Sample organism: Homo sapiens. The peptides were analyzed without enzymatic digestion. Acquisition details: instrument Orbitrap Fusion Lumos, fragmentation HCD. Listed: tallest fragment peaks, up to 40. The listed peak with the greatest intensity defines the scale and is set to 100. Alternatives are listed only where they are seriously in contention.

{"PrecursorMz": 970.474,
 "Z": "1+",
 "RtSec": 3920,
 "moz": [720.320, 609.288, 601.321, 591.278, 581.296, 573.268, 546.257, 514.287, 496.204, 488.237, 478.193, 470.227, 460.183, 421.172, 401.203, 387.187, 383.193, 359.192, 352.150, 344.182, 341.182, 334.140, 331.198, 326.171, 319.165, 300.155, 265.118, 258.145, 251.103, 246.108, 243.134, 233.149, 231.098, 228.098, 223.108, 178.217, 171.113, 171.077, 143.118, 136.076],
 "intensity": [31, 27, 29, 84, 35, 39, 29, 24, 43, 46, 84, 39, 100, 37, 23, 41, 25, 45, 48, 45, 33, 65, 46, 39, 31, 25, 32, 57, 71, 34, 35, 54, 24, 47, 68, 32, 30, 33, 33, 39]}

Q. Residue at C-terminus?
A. L/I = leucine or isoleucine.

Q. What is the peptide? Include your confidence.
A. SYTSGLETL - 99%

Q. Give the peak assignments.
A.
  136.08 immonium Y
  223.11 a(2)
  228.10 internal TSG-18
  233.15 y(2)
  246.11 internal TSG
  251.10 b(2)
  258.15 internal SGL
  300.16 internal GLE
  344.18 y(3)-18
  352.15 b(3)
  359.19 internal TSGL
  387.19 internal SGLE
  401.20 internal GLET
  421.17 b(4)-18
  478.19 b(5)-18
  496.20 b(5)
  514.29 y(5)-18
  581.30 a(6)
  591.28 b(6)-18
  601.32 y(6)-18
  609.29 b(6)
  720.32 b(7)-18